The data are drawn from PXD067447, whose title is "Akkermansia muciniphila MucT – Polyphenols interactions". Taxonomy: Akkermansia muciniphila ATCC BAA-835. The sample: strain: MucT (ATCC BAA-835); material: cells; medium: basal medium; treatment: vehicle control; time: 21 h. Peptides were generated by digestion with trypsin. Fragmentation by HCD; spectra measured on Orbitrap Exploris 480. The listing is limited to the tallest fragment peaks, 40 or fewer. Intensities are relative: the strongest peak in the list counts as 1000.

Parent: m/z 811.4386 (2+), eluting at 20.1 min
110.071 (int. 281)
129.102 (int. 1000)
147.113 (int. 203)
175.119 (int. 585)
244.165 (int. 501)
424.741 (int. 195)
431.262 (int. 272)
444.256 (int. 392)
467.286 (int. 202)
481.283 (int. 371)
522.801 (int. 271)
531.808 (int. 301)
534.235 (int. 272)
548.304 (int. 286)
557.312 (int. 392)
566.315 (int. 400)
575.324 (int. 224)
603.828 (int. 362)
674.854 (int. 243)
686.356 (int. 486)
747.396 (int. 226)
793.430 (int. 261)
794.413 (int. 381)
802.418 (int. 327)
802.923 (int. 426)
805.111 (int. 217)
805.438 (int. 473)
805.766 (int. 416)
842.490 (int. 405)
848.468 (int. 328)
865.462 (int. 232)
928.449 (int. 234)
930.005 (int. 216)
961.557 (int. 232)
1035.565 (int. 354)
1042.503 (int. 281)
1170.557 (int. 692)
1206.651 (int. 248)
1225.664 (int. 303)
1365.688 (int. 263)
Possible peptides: {"KKDSQGIC(pam)FIGQVK": 0.35}
Measured neutral mass: 1620.863 Da
Fragment annotation:
110.071 (int. 281) (unknown)
129.102 (int. 1000) (y1-H2O+)
147.113 (int. 203) (y1+)
175.119 (int. 585) (unknown)
244.165 (int. 501) (unknown)
424.741 (int. 195) (unknown)
431.262 (int. 272) (y4+)
444.256 (int. 392) (unknown)
467.286 (int. 202) (unknown)
481.283 (int. 371) (unknown)
522.801 (int. 271) (unknown)
531.808 (int. 301) (unknown)
534.235 (int. 272) (unknown)
548.304 (int. 286) (unknown)
557.312 (int. 392) (unknown)
566.315 (int. 400) (unknown)
575.324 (int. 224) (unknown)
603.828 (int. 362) (unknown)
674.854 (int. 243) (unknown)
686.356 (int. 486) (unknown)
747.396 (int. 226) (y13++)
793.430 (int. 261) (unknown)
794.413 (int. 381) (unknown)
802.418 (int. 327) (unknown)
802.923 (int. 426) (parent-NH3++)
805.111 (int. 217) (unknown)
805.438 (int. 473) (unknown)
805.766 (int. 416) (unknown)
842.490 (int. 405) (unknown)
848.468 (int. 328) (unknown)
865.462 (int. 232) (y7+)
928.449 (int. 234) (unknown)
930.005 (int. 216) (unknown)
961.557 (int. 232) (unknown)
1035.565 (int. 354) (y9+)
1042.503 (int. 281) (unknown)
1170.557 (int. 692) (unknown)
1206.651 (int. 248) (unknown)
1225.664 (int. 303) (unknown)
1365.688 (int. 263) (y12+)